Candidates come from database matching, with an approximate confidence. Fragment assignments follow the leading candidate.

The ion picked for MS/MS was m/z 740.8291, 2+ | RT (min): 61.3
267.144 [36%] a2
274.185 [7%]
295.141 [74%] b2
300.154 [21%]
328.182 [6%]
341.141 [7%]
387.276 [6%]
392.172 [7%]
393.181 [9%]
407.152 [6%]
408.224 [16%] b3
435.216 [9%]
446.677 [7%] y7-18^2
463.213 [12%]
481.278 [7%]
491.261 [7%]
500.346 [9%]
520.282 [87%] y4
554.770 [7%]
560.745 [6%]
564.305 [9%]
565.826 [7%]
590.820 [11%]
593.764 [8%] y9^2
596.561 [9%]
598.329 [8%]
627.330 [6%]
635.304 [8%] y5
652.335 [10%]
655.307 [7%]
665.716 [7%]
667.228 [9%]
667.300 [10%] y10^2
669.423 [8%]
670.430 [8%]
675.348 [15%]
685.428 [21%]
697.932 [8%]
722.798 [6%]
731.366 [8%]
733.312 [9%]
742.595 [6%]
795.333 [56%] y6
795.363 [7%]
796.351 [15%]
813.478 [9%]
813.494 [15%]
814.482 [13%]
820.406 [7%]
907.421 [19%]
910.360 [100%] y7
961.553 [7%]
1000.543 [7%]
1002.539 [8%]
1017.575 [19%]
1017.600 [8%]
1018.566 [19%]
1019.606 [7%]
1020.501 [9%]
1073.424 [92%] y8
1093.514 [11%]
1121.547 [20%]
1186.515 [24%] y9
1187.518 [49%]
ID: FFIYDC[+57.0215]DPFTR
Match probability: 99%
PTMs: carbamidomethylation on C6
Elemental formula: C70H93N15O19S
Monoisotopic mass: 1479.6493 Da
Error: -3.8 ppm
Cleavage: one end was not made by the enzyme
Order taken from the database: P8-R11

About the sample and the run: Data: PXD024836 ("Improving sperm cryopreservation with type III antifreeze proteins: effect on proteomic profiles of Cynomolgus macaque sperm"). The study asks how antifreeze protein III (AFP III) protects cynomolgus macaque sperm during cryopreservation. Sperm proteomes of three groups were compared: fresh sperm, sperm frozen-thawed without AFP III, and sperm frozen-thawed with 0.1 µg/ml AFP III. Recorded for this sample: organism: Macaca fascicularis; material: sperm. Proteolytic enzyme: trypsin. MS used: timsTOF Pro.